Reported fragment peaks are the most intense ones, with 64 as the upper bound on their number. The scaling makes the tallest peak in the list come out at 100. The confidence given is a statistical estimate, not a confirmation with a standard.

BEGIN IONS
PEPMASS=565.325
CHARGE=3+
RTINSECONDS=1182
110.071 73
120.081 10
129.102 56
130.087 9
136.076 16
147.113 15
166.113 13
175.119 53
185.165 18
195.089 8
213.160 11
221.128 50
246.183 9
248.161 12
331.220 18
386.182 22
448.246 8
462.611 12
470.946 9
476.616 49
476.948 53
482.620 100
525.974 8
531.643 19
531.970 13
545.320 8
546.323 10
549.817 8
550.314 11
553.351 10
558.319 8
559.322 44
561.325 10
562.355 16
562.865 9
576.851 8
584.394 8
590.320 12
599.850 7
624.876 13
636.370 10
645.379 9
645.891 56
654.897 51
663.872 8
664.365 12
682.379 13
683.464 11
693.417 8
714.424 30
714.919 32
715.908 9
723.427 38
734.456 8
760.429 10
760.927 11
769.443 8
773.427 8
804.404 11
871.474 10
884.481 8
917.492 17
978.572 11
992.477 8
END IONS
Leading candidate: TFHGQPLRVLVDRR (confident)
Mods: none | Calculated monoisotopic mass: 1692.9536 Da | Share of listed intensity explained: 58% | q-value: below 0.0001 | Precursor neutral mass: 1692.953 Da
Peak identities:
482.62  y12^3
110.07  immonium H
645.89  y11-H2O^2
175.12  y1
654.90  y11^2
221.13  a2
559.32  precursor-H2O^3
723.43  y12^2
714.92  y12-NH3^2
714.42  y12-H2O^2
386.18  b3
531.64  y13^3
185.17  internal VL-CO
331.22  y2
562.36  y9^2
166.11  y2^2
682.38  b12^2
760.93  b13^2+i
213.16  internal VL
553.35  y9-H2O^2
760.43  b13^2
120.08  immonium F
545.32  y4
195.09  internal HG

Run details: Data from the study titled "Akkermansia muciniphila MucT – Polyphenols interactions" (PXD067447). Sample organism: Akkermansia muciniphila ATCC BAA-835. Sample details: strain: MucT (ATCC BAA-835); material: cells; medium: basal medium; treatment: vehicle control; time: 12 h. Protein digestion was performed with trypsin. For these measurements the instrument was Orbitrap Exploris 480 and fragmentation was done by HCD.